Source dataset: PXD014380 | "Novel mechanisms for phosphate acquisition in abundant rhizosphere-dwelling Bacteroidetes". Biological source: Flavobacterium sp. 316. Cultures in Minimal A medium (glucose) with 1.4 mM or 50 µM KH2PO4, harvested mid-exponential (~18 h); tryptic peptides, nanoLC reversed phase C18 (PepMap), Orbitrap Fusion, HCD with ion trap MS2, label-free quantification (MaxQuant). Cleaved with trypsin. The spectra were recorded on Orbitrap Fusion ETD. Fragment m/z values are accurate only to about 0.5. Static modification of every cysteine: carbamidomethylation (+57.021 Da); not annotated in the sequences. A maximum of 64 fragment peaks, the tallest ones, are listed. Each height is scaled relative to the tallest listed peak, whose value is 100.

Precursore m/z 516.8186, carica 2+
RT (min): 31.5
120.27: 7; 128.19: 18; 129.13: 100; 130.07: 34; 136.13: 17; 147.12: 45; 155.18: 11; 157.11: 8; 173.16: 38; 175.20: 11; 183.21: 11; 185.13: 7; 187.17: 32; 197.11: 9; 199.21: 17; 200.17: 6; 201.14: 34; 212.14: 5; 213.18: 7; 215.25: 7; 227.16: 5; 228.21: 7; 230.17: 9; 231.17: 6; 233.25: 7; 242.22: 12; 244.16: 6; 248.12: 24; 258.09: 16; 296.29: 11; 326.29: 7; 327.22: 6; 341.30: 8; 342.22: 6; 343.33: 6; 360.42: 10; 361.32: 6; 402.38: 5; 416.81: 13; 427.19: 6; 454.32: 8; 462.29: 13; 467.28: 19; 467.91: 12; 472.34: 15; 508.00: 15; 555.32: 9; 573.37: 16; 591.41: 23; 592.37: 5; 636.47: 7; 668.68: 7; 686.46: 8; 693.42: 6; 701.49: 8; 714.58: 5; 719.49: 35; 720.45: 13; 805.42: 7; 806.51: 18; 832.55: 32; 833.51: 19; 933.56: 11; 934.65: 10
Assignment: VTIKETLTK
Estimated probability: 99%
Alternative assignments: none close
Elemental formula: C46H85N11O15
Monoisotopic mass: 1031.6227 Da
Matched intensity: 55%
Neutral mass: 1031.623 Da
Fragment matches: 147.12 y1, 248.12 y2, 462.29 y4, 591.41 y5, 719.49 y6, 360.42 y6 2+, 832.55 y7, 416.81 y7 2+, 933.56 y8, 467.28 y8 2+, 201.14 b2, 129.13 y1-H2O, 230.17 y2-H2O, 343.33 y3-H2O, 573.37 y5-H2O, 701.49 y6-H2O, 183.21 b2-H2O, 173.16 a2, 296.29 b3-H2O or y5 2+, 508.00 p-H2O 2+, 592.37 y5 iso1, 720.45 y6 iso1, 833.51 y7 iso1